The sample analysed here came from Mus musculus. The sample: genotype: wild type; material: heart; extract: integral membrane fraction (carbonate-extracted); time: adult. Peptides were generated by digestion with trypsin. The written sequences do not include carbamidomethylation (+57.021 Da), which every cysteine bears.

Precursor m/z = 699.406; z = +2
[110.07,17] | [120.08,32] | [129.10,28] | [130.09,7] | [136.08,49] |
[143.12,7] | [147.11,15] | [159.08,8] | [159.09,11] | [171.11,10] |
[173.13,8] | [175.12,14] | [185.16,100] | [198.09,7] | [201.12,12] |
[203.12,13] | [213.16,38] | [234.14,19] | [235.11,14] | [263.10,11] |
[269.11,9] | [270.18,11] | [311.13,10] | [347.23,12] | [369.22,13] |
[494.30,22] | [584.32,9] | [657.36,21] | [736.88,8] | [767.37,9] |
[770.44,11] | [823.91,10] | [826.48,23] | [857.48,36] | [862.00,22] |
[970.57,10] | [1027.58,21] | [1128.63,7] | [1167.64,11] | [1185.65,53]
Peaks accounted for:
y1 +K 147.11
y2 +S 234.14
y3 +L 347.23
y4 +F 494.30
y5 +Y 657.36
y6 +L 770.44
y7 +S 857.48
y8 +L 970.57
y9 +G 1027.58
y10 +T 1128.63
y11 +G 1185.65
b2 +VL 213.16
b3 +G 270.18
y1-18 129.10
y1-17 130.09
y11-18 1167.64
y11-18^2 584.32
a2 185.16
LG-28 internal 143.12
GT internal 159.08
LG internal 171.11
LS-28 internal 173.13
LS internal 201.12
imm F 120.08
imm Y 136.08
Potential peptides:
1) VLGTGLSLYFLSK [99%]
Modifications: none | Formula: C67H108N14O18 | Bonds covered: 11 of 12 | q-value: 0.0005 | Taxon: Mus musculus | Measured neutral mass: 1396.797 Da | Cleavage: one end was not made by the enzyme | Order taken from the database: V1-L2